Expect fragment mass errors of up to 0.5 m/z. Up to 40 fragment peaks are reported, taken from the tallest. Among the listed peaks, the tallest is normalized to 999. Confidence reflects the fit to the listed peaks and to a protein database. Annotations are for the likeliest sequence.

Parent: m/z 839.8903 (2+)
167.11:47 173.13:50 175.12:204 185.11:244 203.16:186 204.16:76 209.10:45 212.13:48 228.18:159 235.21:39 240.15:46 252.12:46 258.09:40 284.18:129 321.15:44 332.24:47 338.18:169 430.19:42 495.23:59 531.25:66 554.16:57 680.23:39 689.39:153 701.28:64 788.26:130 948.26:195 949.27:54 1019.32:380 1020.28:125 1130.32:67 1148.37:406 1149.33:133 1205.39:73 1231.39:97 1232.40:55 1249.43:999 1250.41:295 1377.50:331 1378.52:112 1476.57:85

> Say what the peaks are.
ion	m/z
y1 +R	175.12
y2 +Y	338.18
y4 +SE	554.16
y5 +F	701.28
y6 +S	788.26
y7 +C(+57.02)	948.26
y8 +A	1019.32
y9 +E	1148.37
y10 +T	1249.43
y11 +K	1377.50
y11²⁺	689.39
y12 +V	1476.57
b2 +TT	203.16
b4 +VK	430.19
b5 +T	531.25
y2-NH3	321.15
y9-H2O	1130.32
y10-H2O	1231.39
y11-H2O²⁺	680.23
b2-H2O	185.11
b3-H2O	284.18
y7 M+1	949.27
y8 M+1	1020.28
y9 M+1	1149.33
y10 M+1	1250.41
y11 M+1	1378.52

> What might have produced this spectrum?
TTVKTEAC(+57.02)SFSEYR
Probability correct: 99%

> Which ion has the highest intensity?
The annotation at m/z 1249.43 is y10, which stands for the last 10 residues (TEACSFSEYR), charge 1+.